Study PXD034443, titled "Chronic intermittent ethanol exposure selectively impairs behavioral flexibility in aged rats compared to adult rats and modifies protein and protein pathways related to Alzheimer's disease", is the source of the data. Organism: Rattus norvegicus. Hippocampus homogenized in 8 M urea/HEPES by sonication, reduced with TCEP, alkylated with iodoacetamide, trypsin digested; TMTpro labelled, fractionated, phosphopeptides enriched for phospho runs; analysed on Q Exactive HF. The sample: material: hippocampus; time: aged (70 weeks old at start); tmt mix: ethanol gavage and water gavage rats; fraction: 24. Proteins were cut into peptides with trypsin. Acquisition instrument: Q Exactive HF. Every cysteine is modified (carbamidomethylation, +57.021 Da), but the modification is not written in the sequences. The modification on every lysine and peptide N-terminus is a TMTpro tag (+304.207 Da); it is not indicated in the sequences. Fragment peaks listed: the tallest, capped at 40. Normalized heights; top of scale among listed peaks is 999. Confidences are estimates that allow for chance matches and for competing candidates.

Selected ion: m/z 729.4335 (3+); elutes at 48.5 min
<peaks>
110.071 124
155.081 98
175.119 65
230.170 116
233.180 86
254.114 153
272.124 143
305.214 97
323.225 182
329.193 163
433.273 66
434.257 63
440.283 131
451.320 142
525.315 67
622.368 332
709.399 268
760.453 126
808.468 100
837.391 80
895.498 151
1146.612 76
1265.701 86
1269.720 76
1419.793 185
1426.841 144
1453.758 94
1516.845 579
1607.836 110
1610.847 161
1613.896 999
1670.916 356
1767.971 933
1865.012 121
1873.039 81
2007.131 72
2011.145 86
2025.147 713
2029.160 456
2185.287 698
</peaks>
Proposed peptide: QVLDGKEEVEK
Conf.: 0.90
Runners-up: none
Molecular formula: C78[13C]21H167N17[15N]6O30; Calculated mass: 2185.2776 Da; Share of listed intensity explained: 8%; Bond coverage: 4 of 10; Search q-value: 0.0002; Order not fixed by the main ion series: V2-D4, G5-E7, E8-E10
Peak identities: {"y1": 451.320, "y4": 808.468, "y7": 1426.841, "b1": 433.273, "b4": 760.453, "intact tag": 305.214}